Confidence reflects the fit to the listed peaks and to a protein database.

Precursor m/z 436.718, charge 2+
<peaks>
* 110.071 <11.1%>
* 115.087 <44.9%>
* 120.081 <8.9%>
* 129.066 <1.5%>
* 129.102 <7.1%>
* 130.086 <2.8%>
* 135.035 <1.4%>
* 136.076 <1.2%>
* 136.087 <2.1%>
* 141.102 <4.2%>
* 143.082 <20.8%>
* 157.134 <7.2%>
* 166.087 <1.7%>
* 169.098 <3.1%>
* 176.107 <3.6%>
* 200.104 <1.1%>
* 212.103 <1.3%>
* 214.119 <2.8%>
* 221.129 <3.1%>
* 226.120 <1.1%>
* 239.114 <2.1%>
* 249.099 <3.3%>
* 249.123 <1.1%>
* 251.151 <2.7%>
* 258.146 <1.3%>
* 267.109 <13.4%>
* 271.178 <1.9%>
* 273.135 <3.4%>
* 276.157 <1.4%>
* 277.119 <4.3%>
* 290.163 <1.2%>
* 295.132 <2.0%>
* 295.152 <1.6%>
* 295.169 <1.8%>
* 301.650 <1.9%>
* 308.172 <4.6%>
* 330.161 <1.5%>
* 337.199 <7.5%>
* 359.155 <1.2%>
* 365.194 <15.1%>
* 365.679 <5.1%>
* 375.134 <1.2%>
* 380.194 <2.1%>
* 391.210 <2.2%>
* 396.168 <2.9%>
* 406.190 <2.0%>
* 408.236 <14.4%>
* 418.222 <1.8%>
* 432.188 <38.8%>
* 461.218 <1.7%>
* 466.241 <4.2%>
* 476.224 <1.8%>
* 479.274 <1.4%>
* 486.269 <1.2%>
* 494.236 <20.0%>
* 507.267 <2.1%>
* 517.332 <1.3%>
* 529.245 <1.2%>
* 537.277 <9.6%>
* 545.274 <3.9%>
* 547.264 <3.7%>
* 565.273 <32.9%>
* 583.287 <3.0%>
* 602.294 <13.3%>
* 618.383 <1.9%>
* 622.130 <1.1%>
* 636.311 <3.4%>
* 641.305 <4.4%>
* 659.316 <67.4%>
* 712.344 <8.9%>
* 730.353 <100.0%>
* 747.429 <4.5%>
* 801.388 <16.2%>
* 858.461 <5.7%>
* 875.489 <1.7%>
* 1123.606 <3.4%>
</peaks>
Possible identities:
1. AAAGGLHEF, probability 0.99
Modified residues: none | Calculated mass: 871.4188 Da | Share of listed intensity explained: 68% | Backbone bonds with an ion: 8 of 8 | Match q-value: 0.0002 | Source protein: Acetyl-CoA carboxylase 1 (ACACA, Q13085) | Organism: Homo sapiens | Precursor neutral mass: 871.421 Da
What each peak is: 110.071 immonium H, 115.087 a2, 120.081 immonium F, 129.066 int(AG), 143.082 b2, 166.087 y1, 200.104 int(AAG), 214.119 b3, 239.114 int(HE-CO), 249.099 int(HE-H2O), 251.151 int(LH), 267.109 int(HE), 277.119 y2-H2O, 295.132 y2, 301.650 y5 2+, 308.172 int(GLH), 330.161 y6 2+, 365.194 int(GGLH), 365.679 y7 2+, 380.194 int(LHE), 432.188 y3, 545.274 y4, 602.294 y5, 641.305 y6-H2O, 659.316 y6, 712.344 y7-H2O, 730.353 y7, 801.388 y8
Further peaks fit a co-eluting peptide: AIFTQETIKEK (3+, m/z 436.58): 276.157 y2, 517.332 y4, 618.383 y5, 747.429 y6, 875.489 y7, 1123.606 y9

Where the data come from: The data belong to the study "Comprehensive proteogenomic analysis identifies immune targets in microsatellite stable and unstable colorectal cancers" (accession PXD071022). The sample material stems from Homo sapiens. Conditions of this sample: material: primary tumor tissue (colon); clinical group: colorectal adenocarcinoma; extract: HLA class I peptides (W6/32 immunoprecipitation). These are peptides measured without any protease digest. These spectra were measured on Orbitrap Ascend.